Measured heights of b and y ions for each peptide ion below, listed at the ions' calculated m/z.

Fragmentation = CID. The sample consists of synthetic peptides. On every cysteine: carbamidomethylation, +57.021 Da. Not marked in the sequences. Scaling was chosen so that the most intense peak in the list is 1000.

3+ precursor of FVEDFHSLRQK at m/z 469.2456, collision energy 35
[247.144,80] (b2)
[458.262,110] (y7++)
[491.214,20] (b4)
[515.775,30] (y8++)
[580.296,1000] (y9++)
[629.831,150] (y10++)
[631.389,30] (y5)

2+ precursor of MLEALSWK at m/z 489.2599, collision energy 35
[245.132,300] (b2)
[302.676,20] (y5++)
[333.192,30] (y2)
[374.174,110] (b3)
[420.224,140] (y3)
[423.740,30] (y7++)
[445.212,60] (b4)
[533.308,100] (y4)
[558.296,50] (b5)
[604.345,230] (y5)
[645.328,10] (b6)
[733.388,1000] (y6)
[831.407,10] (b7)
[846.472,180] (y7)

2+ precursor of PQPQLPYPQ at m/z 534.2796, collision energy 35
[226.119,20] (b2)
[244.129,380] (y2)
[407.193,50] (y3)
[451.230,70] (b4)
[504.245,960] (y4)
[564.314,1000] (b5)
[617.329,50] (y5)
[661.367,40] (b6)
[824.430,510] (b7)
[842.441,20] (y7)
[921.483,90] (b8)

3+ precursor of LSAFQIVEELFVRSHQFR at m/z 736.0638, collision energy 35
[272.160,20] (b3)
[415.723,30] (y6++)
[419.229,30] (b4)
[465.257,50] (y7++)
[538.791,180] (y8++)
[547.287,60] (b5)
[595.333,90] (y9++)
[660.372,220] (b6)
[674.337,20] (y5)
[724.376,160] (y11++)
[759.440,20] (b7)
[773.910,1000] (y12++)
[830.438,990] (y6)
[888.483,20] (b8)
[894.481,950] (y14++)
[968.015,770] (y15++)
[1003.534,990] (y16++)
[1016.536,10] (b17++)
[1017.525,20] (b9)
[1047.050,490] (y17++)
[1130.609,20] (b10)

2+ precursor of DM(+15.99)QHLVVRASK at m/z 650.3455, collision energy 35
[234.145,20] (y2)
[263.070,20] (b2)
[305.182,20] (y3)
[391.128,20] (b3)
[455.285,60] (y8++)
[461.283,160] (y4)
[498.258,40] (b8++)
[519.314,70] (y9++)
[528.187,120] (b4)
[533.777,60] (b9++)
[560.352,300] (y5)
[577.293,260] (b10++)
[592.832,740] (y10++)
[641.271,1000] (b5)
[659.420,190] (y6)
[740.340,130] (b6)
[772.504,170] (y7)
[839.408,100] (b7)
[909.563,140] (y8)
[995.509,30] (b8)
[1037.621,20] (y9)
[1066.546,20] (b9)
[1153.578,20] (b10)

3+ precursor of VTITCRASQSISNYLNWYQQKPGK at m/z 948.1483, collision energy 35
[301.187,318] (y3)
[343.203,23] (y6++)
[366.197,45] (b6++)
[401.716,23] (b7++)
[415.255,45] (b4)
[424.735,45] (y7++)
[429.282,250] (y4)
[445.232,45] (b8++)
[509.261,91] (b9++)
[517.775,68] (y8++)
[552.777,91] (b10++)
[557.341,273] (y5)
[574.796,136] (y9++)
[575.286,136] (b5)
[609.319,45] (b11++)
[631.338,205] (y10++)
[652.835,159] (b12++)
[685.399,205] (y6)
[709.856,114] (b13++)
[712.870,273] (y11++)
[731.387,250] (b6)
[769.891,182] (y12++)
[791.388,727] (b14++)
[802.424,477] (b7)
[813.407,455] (y13++)
[847.930,273] (b15++)
[848.462,705] (y7)
[869.949,386] (y14++)
[889.456,727] (b8)
[904.952,545] (b16++)
[913.465,1000] (y15++)
[977.495,136] (y16++)
[997.991,205] (b17++)
[1017.515,386] (b9)
[1021.010,182] (y17++)
[1034.542,341] (y8)
[1056.529,250] (y18++)
[1079.523,136] (b18++)
[1104.547,386] (b10)
[1134.580,273] (y19++)
[1143.552,159] (b19++)
[1148.585,568] (y9)
[1207.582,227] (b20++)
[1214.595,182] (y20++)
[1217.631,614] (b11)
[1261.669,295] (y10)
[1265.119,205] (y21++)
[1271.629,250] (b21++)
[1304.663,205] (b12)
[1320.155,91] (b22++)
[1321.661,205] (y22++)
[1348.666,91] (b23++)
[1372.185,45] (y23++)
[1418.706,182] (b13)
[1424.732,114] (y11)
[1538.775,91] (y12)
[1581.769,91] (b14)
[1625.807,68] (y13)
[1694.853,136] (b15)
[1808.896,45] (b16)
[1994.975,45] (b17)

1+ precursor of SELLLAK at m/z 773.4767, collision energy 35
[217.082,40] (b2)
[218.150,30] (y2)
[330.166,950] (b3)
[331.234,490] (y3)
[443.250,960] (b4)
[444.318,360] (y4)
[556.334,620] (b5)
[557.402,1000] (y5)
[627.371,540] (b6)
[686.445,20] (y6)

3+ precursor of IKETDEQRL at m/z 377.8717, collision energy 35
[132.102,20] (y1)
[208.634,20] (y3++)
[242.186,40] (b2)
[273.156,30] (y4++)
[288.203,100] (y2)
[294.155,260] (b5++)
[330.669,40] (y5++)
[358.677,210] (b6++)
[416.262,360] (y3)
[422.706,20] (b7++)
[445.714,40] (y7++)
[472.277,30] (b4)
[500.757,340] (b8++)
[509.762,1000] (y8++)
[545.304,180] (y4)
[587.304,80] (b5)

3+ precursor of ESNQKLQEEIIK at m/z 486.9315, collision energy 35
[147.113,40] (y1)
[260.197,40] (y2)
[316.187,20] (y5++)
[331.125,10] (b3)
[373.281,40] (y3)
[380.216,120] (y6++)
[414.714,250] (b7++)
[436.758,220] (y7++)
[459.183,10] (b4)
[479.235,10] (b8++)
[500.806,1000] (y8++)
[502.324,90] (y4)
[564.835,180] (y9++)
[600.299,10] (b10++)
[621.856,110] (y10++)
[631.366,380] (y5)
[656.841,20] (b11++)
[665.372,40] (y11++)
[759.425,320] (y6)

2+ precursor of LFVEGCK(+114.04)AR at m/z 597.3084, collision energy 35
[175.119,30] (y1)
[246.156,60] (y2)
[261.160,480] (b2)
[360.228,160] (b3)
[417.698,50] (y6++)
[467.232,1000] (y7++)
[488.294,130] (y3)
[489.271,190] (b4)
[540.766,340] (y8++)
[546.292,50] (b5)
[648.325,140] (y4)
[705.346,870] (y5)
[706.323,260] (b6)
[834.389,760] (y6)
[933.457,580] (y7)
[948.461,60] (b7)
[1019.498,90] (b8)

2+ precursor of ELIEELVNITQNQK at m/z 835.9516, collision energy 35
[243.134,20] (b2)
[275.171,20] (y2)
[356.218,20] (b3)
[389.214,270] (y3)
[485.261,40] (b4)
[517.273,260] (y4)
[614.303,80] (b5)
[618.321,1000] (y5)
[658.346,20] (y11++)
[714.888,100] (y12++)
[727.387,260] (b6)
[731.405,200] (y6)
[826.456,520] (b7)
[845.448,890] (y7)
[940.499,150] (b8)
[944.516,370] (y8)
[1053.583,770] (b9)
[1057.600,150] (y9)
[1154.630,290] (b10)
[1186.643,90] (y10)
[1282.689,230] (b11)
[1315.685,90] (y11)
[1396.732,80] (b12)
[1524.790,110] (b13)

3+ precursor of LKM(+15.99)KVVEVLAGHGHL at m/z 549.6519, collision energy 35
[195.114,10] (b3++)
[232.124,10] (y4++)
[242.186,50] (b2)
[260.635,20] (y5++)
[269.161,30] (y2)
[296.154,50] (y6++)
[326.182,50] (y3)
[352.696,70] (y7++)
[358.230,50] (b6++)
[389.222,40] (b3)
[402.230,50] (y8++)
[422.752,60] (b7++)
[463.241,160] (y4)
[466.751,20] (y9++)
[472.286,240] (b8++)
[516.285,40] (y10++)
[517.317,70] (b4)
[520.263,380] (y5)
[528.828,1000] (b9++)
[564.346,120] (b10++)
[565.819,30] (y11++)
[591.300,460] (y6)
[592.857,30] (b11++)
[616.385,30] (b5)
[629.867,80] (y12++)
[661.387,60] (b12++)
[689.897,40] (b13++)
[703.385,330] (y13++)
[704.384,280] (y7)
[715.453,170] (b6)
[758.427,350] (b14++)
[767.432,340] (y14++)
[803.452,60] (y8)
[844.496,50] (b7)
[932.495,30] (y9)
[943.565,50] (b8)
[1031.563,10] (y10)
[1056.649,20] (b9)

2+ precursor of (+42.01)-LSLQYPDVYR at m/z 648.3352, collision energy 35
[243.134,90] (b2)
[338.182,500] (y2)
[356.218,350] (b3)
[437.251,360] (y3)
[470.730,90] (y7++)
[484.277,280] (b4)
[527.272,70] (y8++)
[552.278,50] (y4)
[570.788,260] (y9++)
[744.393,30] (b6)
[812.394,1000] (y6)
[940.452,400] (y7)
[958.488,150] (b8)
[1053.536,20] (y8)
[1121.551,60] (b9)

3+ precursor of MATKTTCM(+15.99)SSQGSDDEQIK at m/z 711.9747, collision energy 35
[304.133,10] (b3)
[388.255,20] (y3)
[397.680,60] (b7++)
[417.696,10] (y7++)
[432.228,20] (b4)
[510.236,100] (y9++)
[514.714,30] (b9++)
[517.298,20] (y4)
[533.275,20] (b5)
[553.752,40] (y10++)
[558.230,10] (b10++)
[597.268,140] (y11++)
[622.259,130] (b11++)
[632.325,40] (y5)
[634.323,30] (b6)
[650.770,70] (b12++)
[670.785,50] (y12++)
[694.286,1000] (b13++)
[747.352,50] (y6)
[750.801,20] (y13++)
[751.800,20] (b14++)
[794.354,20] (b7)
[801.325,10] (y14++)
[809.313,30] (b15++)
[834.384,60] (y7)
[873.834,30] (b16++)
[891.405,180] (y8)
[915.896,20] (y16++)
[937.864,30] (b17++)
[941.389,20] (b8)
[966.420,60] (y17++)
[994.406,70] (b18++)
[1001.938,40] (y18++)
[1019.464,40] (y9)
[1028.421,20] (b9)
[1106.496,10] (y10)
[1115.453,30] (b10)